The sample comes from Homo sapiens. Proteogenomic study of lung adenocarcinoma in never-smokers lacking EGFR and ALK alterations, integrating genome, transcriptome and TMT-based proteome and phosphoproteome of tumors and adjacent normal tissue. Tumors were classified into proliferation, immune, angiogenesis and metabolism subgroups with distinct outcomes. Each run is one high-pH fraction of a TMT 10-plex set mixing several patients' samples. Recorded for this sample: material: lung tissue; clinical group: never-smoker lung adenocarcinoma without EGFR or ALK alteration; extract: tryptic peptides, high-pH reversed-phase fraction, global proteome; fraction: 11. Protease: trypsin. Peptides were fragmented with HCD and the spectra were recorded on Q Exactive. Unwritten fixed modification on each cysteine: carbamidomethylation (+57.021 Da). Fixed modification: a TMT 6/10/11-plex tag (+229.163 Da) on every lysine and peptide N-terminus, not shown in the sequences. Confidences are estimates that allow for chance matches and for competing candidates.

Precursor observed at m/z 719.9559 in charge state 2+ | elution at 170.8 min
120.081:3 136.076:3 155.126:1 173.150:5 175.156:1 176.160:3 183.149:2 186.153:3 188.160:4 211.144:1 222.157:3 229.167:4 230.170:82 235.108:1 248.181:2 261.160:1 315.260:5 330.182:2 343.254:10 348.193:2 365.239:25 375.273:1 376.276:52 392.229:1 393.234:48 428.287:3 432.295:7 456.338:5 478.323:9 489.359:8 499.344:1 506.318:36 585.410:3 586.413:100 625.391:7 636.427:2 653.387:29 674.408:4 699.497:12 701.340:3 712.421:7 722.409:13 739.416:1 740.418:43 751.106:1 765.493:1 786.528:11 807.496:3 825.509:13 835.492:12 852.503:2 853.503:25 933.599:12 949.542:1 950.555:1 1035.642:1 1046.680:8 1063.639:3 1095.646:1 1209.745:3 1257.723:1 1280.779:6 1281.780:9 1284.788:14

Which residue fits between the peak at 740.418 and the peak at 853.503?
The step is 113.085; leucine or isoleucine (L/I) has residue mass 113.084 and matches it.

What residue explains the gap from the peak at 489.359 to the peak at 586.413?
Subtraction gives 97.054, which matches the residue mass of proline (P) (97.053).

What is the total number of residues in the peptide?
8 residues long.

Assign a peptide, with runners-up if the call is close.
YLFSLPIK (secure, 99%)

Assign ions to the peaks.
{"376.276": "y1", "489.359": "y2", "586.413": "y3", "699.497": "y4", "786.528": "y5", "933.599": "y6", "1046.680": "y7", "393.234": "b1", "506.318": "b2", "653.387": "b3", "740.418": "b4", "853.503": "b5", "950.555": "b6", "1063.639": "b7", "722.409": "b4-H2O", "835.492": "b5-H2O", "365.239": "a1", "478.323": "a2", "625.391": "a3", "712.421": "a4", "825.509": "a5", "1035.642": "a7", "183.149": "int. LP-CO", "211.144": "int. LP", "235.108": "int. FS", "261.160": "int. LF", "330.182": "int. LFS-H2O", "348.193": "int. LFS", "120.081": "imm F", "136.076": "imm Y", "230.170": "cleaved tag"}